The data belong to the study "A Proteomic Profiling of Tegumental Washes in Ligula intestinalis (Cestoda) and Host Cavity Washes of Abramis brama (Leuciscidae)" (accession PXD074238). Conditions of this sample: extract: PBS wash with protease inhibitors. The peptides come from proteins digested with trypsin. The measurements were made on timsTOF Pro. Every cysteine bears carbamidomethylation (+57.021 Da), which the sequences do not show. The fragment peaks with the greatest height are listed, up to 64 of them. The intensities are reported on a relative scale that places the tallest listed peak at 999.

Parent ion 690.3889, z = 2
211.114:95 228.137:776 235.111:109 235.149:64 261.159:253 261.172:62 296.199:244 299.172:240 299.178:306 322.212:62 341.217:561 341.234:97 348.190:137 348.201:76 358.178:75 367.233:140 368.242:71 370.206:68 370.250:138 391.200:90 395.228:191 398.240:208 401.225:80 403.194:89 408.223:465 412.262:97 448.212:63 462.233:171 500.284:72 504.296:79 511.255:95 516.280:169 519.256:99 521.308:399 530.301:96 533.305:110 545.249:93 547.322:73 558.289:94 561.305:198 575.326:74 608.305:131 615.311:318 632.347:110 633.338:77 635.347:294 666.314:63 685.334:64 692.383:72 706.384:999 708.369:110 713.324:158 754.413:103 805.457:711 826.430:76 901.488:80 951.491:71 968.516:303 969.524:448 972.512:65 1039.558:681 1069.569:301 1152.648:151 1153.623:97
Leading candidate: LNLAYVANLFNK
Confidence: 99%
Theoretical neutral mass: 1378.7609 Da | Explained intensity: 58%
Assigned peaks:
228.137 → b2
261.159 → y2
299.172 → internal NLA
341.217 → b3
348.190 → internal LAY
391.200 → y3-NH3
395.228 → b4-NH3
398.240 → internal VANL
408.223 → y3
412.262 → b4
462.233 → internal NLAY
521.308 → y4
547.322 → a5
558.289 → b5-NH3
575.326 → b5
635.347 → y5
706.384 → y6
805.457 → y7
951.491 → y8-NH3
968.516 → y8
1039.558 → y9
1152.648 → y10